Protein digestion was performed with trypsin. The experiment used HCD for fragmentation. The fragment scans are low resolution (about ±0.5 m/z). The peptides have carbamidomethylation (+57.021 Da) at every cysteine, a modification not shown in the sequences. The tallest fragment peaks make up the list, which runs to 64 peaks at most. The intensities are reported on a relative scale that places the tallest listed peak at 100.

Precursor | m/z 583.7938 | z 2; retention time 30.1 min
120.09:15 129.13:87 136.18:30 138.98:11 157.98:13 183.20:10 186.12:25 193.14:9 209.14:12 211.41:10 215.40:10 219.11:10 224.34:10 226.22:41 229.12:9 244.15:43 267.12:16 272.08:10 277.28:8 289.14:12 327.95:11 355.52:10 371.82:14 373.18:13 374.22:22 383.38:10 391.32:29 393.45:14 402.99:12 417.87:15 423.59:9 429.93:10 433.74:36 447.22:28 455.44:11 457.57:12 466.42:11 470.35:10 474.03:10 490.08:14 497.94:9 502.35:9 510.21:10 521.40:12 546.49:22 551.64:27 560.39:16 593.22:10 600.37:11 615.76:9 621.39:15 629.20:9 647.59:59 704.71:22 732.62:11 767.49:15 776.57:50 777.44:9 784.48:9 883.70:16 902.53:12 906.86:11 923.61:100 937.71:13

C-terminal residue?
Arginine, symbol R.

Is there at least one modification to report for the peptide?
Modifications to report: none.

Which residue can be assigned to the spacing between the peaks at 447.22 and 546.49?
The gap is 99.27, which matches valine (V), residue mass 99.07.

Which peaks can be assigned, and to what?
289.14 y3 +GGR | 447.22 y5 +AS | 224.34 y5++ | 546.49 y6 +V | 647.59 y7 +T | 776.57 y8 +E | 923.61 y9 +F | 244.15 b2 +DK | 391.32 b3 +F | 621.39 b5 +ET | 226.22 b2-H2O | 373.18 b3-H2O | 374.22 b3-NH3 | 502.35 b4-H2O | 120.09 F immonium | 777.44 y8 13C

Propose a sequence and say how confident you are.
DKFETVASGGR
Assignment confidence: 99%
Alternatives: none close

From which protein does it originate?
Lon protease (lon, Q9RXG4), residues 135 to 145.

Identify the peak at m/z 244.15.
The peak at m/z 244.15 belongs to b2, i.e. the first 2 residues (DK), charge 1+.

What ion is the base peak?
The peak at m/z 923.61 comes from y9, that is, the last 9 residues (FETVASGGR), charge 1+.